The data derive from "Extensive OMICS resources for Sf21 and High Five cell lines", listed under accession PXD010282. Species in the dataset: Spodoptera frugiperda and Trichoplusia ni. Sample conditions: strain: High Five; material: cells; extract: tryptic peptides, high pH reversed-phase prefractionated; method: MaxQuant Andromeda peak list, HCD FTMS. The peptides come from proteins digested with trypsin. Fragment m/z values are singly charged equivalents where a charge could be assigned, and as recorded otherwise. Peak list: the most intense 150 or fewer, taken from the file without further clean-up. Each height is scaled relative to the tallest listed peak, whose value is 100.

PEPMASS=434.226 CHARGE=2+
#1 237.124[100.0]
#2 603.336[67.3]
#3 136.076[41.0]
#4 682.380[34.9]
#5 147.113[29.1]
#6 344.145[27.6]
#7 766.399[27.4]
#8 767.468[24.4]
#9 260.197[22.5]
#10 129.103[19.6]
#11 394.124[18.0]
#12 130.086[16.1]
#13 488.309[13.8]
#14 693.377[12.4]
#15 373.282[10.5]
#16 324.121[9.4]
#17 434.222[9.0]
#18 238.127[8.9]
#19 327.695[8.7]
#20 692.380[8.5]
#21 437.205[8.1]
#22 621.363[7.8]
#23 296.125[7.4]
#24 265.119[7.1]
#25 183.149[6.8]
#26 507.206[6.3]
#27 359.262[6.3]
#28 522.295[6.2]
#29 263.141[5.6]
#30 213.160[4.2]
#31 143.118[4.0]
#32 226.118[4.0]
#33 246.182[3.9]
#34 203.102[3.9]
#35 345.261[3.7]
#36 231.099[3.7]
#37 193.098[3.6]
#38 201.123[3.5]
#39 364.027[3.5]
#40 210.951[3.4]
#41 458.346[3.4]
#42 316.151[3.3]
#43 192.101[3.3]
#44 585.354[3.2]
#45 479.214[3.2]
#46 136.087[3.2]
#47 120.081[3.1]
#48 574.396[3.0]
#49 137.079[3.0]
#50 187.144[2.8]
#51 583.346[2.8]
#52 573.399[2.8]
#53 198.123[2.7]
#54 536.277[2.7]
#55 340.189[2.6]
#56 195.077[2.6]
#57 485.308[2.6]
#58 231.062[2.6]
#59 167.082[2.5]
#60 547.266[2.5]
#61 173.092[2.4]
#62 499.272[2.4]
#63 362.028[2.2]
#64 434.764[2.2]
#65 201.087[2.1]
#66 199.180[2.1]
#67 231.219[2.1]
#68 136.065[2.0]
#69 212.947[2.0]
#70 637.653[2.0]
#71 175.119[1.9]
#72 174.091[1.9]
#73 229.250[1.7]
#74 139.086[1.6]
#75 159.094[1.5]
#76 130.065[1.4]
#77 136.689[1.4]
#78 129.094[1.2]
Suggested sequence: TYDDLLK (very high)
Modified residues: none | Calculated mass: 866.4385 Da | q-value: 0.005 | Observed mass: 866.437 Da | Stretches of unproven order: none
Fragment ions: 129.10 is y1-H2O, 130.09 is y1-NH3, 136.08 is immonium Y, 137.08 is immonium Y iso1, 147.11 is y1, 231.06 is internal DD, 237.12 is a2, 238.13 is a2 iso1, 260.20 is y2, 265.12 is b2, 344.15 is internal DDL, 373.28 is y3, 394.12 is internal YDD, 488.31 is y4, 507.21 is internal YDDL, 603.34 is y5, 766.40 is y6